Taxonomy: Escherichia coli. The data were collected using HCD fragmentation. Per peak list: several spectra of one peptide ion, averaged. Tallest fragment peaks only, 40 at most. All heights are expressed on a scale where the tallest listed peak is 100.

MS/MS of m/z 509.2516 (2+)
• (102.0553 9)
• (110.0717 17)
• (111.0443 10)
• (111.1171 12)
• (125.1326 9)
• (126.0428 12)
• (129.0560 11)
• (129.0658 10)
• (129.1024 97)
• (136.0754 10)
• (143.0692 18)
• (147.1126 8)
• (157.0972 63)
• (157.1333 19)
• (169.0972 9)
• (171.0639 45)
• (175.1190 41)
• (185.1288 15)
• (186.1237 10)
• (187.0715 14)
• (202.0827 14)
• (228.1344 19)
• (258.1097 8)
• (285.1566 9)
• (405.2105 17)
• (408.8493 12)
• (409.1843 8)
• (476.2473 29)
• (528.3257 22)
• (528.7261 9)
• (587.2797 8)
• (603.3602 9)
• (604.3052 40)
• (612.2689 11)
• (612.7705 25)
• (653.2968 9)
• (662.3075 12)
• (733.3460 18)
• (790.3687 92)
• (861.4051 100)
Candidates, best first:
1. (carb)-LAGEQATER - 0.99
PTMs: carbamylation on the N-terminus; Matched intensity: 63%; From protein: Fumarate reductase flavoprotein subunit (frdA, P00363); Protein positions: 406-414; Taxon: Escherichia coli; Residues the ladder does not order: T7-E8
Ion assignments:
| m/z | ion |
|---|---|
| 175.1190 | y1+ |
| 405.2105 | y3+ |
| 476.2473 | y4+ |
| 604.3052 | y5+ |
| 733.3460 | y6+ |
| 790.3687 | y7+ |
| 861.4051 | y8+ |
| 157.0972 | b1+ |
| 228.1344 | b2+ |
| 285.1566 | b3+ |
| 587.2797 | y5-NH3+ |
| 129.1024 | a1+ |
| 129.0658 | internal AG |
| 187.0715 | internal GE |
| 258.1097 | internal EQ |
| 102.0553 | imm(E) |